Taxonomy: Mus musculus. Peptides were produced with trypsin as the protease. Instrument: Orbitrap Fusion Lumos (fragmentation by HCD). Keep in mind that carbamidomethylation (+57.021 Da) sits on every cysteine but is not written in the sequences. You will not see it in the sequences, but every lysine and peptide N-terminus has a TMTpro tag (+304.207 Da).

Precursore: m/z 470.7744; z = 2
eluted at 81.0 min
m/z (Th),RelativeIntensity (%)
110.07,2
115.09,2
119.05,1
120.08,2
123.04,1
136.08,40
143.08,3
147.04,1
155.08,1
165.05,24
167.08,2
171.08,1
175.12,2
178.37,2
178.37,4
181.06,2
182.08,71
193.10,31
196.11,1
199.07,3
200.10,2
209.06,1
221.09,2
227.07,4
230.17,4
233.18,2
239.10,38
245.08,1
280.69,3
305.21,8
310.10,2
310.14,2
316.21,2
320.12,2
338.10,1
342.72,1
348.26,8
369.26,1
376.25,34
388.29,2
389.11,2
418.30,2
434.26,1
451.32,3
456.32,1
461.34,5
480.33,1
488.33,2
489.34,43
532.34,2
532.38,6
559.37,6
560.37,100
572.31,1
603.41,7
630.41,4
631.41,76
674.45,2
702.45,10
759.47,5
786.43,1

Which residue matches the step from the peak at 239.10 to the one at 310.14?
The spacing comes out at 71.04. That corresponds to alanine (A), residue mass 71.04.

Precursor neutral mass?
Subtract 1.00728 from the m/z and multiply the result by 2: 939.534 Da.

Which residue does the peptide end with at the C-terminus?
It is tyrosine (Y).

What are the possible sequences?
ALAAAGY, 99%

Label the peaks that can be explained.
AA-CO internal 115.09; immonium Y 136.08; AA internal 143.08; y1 182.08; AAG internal 200.10; y2-H2O 221.09; y2 239.10; intact tag 305.21; y3 310.14; a1 348.26; b1 376.25; a2 461.34; b2 489.34; a3 532.38; b3 560.37; a4 603.41; b4 631.41; a5 674.45; b5 702.45; b6 759.47

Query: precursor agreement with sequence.
Against the calculated m/z of 470.7748, the error is -0.8 ppm.

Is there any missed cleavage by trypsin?
No site was missed.

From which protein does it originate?
Histone H1.2 (H1-2, P15864), residues 65 to 71; it is shared, with other genes numbering 4.

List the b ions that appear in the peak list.
b1, b2, b3, b4, b5 and b6.